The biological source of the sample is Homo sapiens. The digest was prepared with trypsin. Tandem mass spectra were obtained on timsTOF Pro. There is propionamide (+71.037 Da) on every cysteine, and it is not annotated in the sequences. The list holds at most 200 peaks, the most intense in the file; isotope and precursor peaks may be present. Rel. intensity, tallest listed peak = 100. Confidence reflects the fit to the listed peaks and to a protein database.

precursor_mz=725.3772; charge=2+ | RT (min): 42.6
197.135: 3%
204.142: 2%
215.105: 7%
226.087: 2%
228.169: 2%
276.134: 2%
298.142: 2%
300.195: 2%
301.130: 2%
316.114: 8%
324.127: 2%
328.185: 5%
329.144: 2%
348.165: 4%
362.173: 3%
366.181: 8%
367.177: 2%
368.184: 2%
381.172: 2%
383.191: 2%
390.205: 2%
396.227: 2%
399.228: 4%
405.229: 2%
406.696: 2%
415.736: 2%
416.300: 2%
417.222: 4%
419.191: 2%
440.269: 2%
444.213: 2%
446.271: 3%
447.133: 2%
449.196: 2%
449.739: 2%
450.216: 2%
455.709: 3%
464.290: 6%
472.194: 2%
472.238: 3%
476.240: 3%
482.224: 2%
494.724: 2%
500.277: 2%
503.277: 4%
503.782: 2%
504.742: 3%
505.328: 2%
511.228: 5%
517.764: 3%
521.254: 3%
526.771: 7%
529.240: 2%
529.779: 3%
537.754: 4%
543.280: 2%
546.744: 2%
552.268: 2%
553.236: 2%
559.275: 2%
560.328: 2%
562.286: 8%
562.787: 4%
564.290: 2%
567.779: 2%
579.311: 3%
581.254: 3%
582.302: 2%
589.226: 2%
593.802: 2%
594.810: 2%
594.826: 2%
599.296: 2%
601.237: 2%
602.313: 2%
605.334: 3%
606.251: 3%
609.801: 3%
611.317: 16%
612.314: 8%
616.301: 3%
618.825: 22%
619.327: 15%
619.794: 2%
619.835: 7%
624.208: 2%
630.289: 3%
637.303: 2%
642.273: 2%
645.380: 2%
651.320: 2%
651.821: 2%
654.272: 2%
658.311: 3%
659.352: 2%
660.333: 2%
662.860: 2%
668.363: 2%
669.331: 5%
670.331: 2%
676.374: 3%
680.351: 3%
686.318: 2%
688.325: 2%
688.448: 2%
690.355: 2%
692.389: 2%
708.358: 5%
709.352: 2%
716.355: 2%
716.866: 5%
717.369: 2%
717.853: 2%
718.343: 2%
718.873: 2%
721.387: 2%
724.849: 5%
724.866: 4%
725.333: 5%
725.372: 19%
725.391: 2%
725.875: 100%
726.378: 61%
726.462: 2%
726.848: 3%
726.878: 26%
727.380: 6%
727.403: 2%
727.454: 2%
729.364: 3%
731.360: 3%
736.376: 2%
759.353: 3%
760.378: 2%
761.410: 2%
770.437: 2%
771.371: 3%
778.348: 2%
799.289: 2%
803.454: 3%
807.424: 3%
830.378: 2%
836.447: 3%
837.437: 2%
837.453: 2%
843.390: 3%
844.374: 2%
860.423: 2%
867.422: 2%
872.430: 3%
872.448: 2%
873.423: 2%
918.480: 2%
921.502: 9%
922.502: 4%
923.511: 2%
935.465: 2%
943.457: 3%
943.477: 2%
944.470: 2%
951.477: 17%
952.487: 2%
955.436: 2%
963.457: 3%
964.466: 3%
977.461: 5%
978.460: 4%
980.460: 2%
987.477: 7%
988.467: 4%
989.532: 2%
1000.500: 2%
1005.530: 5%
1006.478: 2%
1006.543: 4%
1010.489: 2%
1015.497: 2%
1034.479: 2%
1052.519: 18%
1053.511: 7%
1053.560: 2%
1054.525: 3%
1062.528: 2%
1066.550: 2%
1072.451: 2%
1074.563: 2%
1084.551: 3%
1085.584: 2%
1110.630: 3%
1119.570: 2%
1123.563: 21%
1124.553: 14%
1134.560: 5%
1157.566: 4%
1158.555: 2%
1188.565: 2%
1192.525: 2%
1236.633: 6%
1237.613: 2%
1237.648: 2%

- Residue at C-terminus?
  K, lysine.

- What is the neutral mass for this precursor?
  The m/z less the proton mass (1.00728), all multiplied by 2, is 1448.740 Da.

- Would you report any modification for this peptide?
  Negative.

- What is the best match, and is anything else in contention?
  {"LDHYTVYNLSPK": "confident"}

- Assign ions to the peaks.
  721.387: y6, 921.502: y8, 1084.551: y9, 611.317: y10^2, 366.181: b3, 529.240: b4, 630.289: b5, 729.364: b6, 1006.478: b8, 1119.570: b9, 1066.550: y9-18, 602.313: y10-18^2, 348.165: b3-18, 511.228: b4-18, 988.467: b8-18, 494.724: b8-18^2, 1188.565: b10-18, 716.355: precursor-18^2, 716.866: precursor-17^2, 725.372: precursor^2, 717.369: precursor-17^2 M+1, 922.502: y8 M+1, 923.511: y8 M+2

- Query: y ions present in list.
  y6, y8, y9 and y10.

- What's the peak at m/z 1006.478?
  The peak at m/z 1006.478 is the ion b8, which here means the first 8 residues (LDHYTVYN), charge 1+.

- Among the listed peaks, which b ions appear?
  b3, b4, b5, b6, b8 and b9.

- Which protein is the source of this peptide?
  Auxilin (DNAJC6, O75061), residues 103 to 114.